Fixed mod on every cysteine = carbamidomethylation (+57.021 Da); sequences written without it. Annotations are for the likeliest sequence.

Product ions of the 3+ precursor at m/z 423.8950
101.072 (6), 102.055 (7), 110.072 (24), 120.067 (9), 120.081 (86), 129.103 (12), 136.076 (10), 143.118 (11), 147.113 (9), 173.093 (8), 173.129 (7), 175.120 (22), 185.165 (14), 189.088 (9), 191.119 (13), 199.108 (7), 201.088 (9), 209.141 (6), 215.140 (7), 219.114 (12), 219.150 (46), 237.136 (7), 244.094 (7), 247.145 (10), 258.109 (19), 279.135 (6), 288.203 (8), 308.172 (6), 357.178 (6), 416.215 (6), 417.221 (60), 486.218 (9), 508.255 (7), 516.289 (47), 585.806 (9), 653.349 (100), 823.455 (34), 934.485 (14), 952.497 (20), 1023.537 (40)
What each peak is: [(175.120, "y1 +R"), (417.221, "y4 +GGQ"), (516.289, "y5 +V"), (653.349, "y6 +H"), (823.455, "y8 +GI"), (952.497, "y9 +E"), (1023.537, "y10 +A"), (585.806, "y11 2+ +F"), (247.145, "b2 +VF"), (934.485, "y9-H2O"), (219.150, "a2"), (173.093, "int. AE-CO"), (191.119, "int. FA-CO"), (201.088, "int. AE"), (209.141, "int. HV-CO"), (219.114, "int. FA"), (237.136, "int. HV"), (258.109, "int. AEG"), (308.172, "int. GIH"), (101.072, "imm Q"), (102.055, "imm E"), (110.072, "imm H"), (120.081, "imm F")]
Possible sequences:
- VFAEGIHVGGQR, confident, 99%
Mods: none
Theoretical neutral mass: 1268.6626 Da
Mass error: +0.5 ppm
Share of listed intensity explained: 81%
Bonds covered: 8 of 11
Organism: Sordaria macrospora
Neutral mass: 1268.663 Da

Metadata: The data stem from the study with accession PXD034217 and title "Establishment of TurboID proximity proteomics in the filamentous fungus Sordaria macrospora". Sample: Sordaria macrospora. Recorded for this sample: material: mycelium; medium: Sordaria Westergaard's medium with 50 nM biotin and 40 mg/L arginine; time: 4 days growth; treatment: biotin boost 10 µM, 30 min; extract: biotin affinity purification (Strep-Tactin). The digesting enzyme was trypsin. Spectra were acquired on Q Exactive HF. Fragment m/z values are singly charged equivalents where a charge could be assigned, and as recorded otherwise.